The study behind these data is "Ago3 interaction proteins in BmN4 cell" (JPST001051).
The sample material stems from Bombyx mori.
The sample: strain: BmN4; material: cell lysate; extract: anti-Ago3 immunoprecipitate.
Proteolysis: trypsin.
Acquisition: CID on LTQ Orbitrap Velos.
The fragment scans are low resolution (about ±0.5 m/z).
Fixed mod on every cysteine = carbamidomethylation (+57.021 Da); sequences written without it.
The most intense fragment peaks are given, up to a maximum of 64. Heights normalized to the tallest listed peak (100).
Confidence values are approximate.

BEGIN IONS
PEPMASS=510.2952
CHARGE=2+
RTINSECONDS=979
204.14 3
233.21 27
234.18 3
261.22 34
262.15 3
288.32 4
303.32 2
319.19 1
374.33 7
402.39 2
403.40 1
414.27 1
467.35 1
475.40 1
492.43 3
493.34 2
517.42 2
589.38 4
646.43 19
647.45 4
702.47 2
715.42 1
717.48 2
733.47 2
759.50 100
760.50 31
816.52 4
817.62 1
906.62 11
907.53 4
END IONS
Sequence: IFLEDVVGK
Posterior probability: 99%
Mods: none; Share of listed intensity explained: 89%; Backbone bonds with an ion: 6 of 8; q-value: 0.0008; Protein's organism: Bombyx mori
Labelled peaks: 204.14: y2; 303.32: y3; 517.42: y5; 646.43: y6; 759.50: y7; 906.62: y8; 261.22: b2; 374.33: b3; 717.48: b6; 816.52: b7; 233.21: a2; 647.45: y6 M+1; 760.50: y7 M+1; 817.62: b7 M+1; 907.53: y8 M+1